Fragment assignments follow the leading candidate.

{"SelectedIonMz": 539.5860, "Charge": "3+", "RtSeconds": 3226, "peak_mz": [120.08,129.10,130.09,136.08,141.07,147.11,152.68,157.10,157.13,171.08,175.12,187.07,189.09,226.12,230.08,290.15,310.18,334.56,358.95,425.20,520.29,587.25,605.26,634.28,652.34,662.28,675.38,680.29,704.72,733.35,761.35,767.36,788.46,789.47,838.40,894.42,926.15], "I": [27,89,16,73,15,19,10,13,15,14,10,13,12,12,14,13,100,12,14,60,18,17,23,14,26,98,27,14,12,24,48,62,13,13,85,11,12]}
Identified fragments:
y1: 147.11
y2: 310.18
y3: 425.20
y5: 652.34
y6: 767.36
y7: 838.40
b6: 680.29
y1-H2O: 129.10
y1-NH3: 130.09
y4-H2O: 520.29
b5-H2O: 605.26
b6-H2O: 662.28
b7-H2O: 761.35
a2: 189.09
internal GV: 157.10
internal AD: 187.07
imm(Y): 136.08
Peptide call: ESDKYGVADNIDYK
Reliability: 99%
Mods: none
Chemical formula: C70H105N17O27
Matched intensity: 72%
Backbone bonds with an ion: 7 of 13
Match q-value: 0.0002
Observed mass: 1615.736 Da
Order not shown by the fragments: E1-G6, N10-I11

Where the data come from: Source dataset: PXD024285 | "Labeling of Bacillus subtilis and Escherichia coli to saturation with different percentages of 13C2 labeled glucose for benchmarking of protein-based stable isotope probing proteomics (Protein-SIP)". Species listed for the study: Escherichia coli and Bacillus subtilis subsp. subtilis 6051-HGW. Recorded for this sample: strain: ATCC 6051; material: cells; medium: Bacillus minimal medium with glucose; treatment: glucose-2-13C labeling; dose: 0% 13C2 glucose (natural abundance). The sample was digested using trypsin. Recorded with HCD fragmentation (instrument: Q Exactive Plus).